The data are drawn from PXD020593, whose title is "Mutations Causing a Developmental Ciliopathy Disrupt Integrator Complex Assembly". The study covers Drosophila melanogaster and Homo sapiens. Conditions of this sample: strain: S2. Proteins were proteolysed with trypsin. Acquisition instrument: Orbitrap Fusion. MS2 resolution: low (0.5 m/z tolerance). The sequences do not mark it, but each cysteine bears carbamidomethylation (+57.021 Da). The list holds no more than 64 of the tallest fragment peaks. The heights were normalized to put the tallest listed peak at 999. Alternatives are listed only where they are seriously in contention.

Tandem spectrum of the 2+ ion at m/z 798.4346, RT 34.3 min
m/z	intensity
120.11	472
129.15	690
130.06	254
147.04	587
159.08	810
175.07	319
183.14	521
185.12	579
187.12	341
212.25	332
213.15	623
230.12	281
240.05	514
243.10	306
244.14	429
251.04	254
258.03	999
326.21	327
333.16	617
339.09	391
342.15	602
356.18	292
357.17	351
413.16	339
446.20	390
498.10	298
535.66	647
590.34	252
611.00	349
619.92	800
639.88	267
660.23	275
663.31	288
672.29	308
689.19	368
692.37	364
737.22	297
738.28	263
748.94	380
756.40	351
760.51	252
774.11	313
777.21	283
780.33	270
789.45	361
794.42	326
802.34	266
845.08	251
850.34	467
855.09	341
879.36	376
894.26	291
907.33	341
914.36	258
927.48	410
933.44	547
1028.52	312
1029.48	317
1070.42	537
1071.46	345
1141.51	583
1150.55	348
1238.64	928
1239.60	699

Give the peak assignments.
147.04: y1 +K, 333.16: y2 +W, 446.20: y3 +L, 689.19: y5 +DQ, 802.34: y6 +L, 933.44: y7 +M, 1070.42: y8 +H, 535.66: y8 2+, 1141.51: y9 +A, 692.37: y11 2+ +EL, 748.94: y12 2+ +L, 213.15: b2 +VL, 342.15: b3 +E, 663.31: b6 +LAH, 794.42: b7 +M, 1150.55: b10 +LDQ, 185.12: a2, 789.45: prec-H2O 2+, 159.08: imm. W, 1071.46: y8 isotope

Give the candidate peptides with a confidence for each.
VLELAHMLDQLWK
P(correct): 99%